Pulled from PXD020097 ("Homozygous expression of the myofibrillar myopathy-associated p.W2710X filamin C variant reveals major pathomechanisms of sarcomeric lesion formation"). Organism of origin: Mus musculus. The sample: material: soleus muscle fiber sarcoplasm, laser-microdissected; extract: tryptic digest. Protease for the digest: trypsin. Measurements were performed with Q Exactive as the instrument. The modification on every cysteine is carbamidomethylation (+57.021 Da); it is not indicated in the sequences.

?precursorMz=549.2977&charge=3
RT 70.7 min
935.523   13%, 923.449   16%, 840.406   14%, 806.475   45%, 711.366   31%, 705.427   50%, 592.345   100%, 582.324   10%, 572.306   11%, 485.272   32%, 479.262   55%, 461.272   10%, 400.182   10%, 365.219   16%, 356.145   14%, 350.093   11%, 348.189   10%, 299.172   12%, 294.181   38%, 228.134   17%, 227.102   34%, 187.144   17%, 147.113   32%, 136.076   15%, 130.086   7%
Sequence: LKGADPEETILNAFK
Reliability: high, 99%
Cleavages seen: 10 of 14; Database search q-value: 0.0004; Source protein: Myosin regulatory light chain 2, ventricular/cardiac muscle isoform (Myl2, P51667); Organism: Mus musculus; Measured neutral mass: 1644.871 Da
Annotated peaks: y1 (147.113) | y2 (294.181) | y3 (365.219) | y4 (479.262) | y5 (592.345) | y6 (705.427) | y7 (806.475) | y8 (935.523) | b5 (485.272) | b6 (582.324) | b7 (711.366) | b8 (840.406) | y1-NH3 (130.086) | y3-NH3 (348.189) | y10-H2O^2+ (572.306) | b9-H2O (923.449) | PE internal (227.102) | LN internal (228.134) | LNA internal (299.172) | PEE internal (356.145)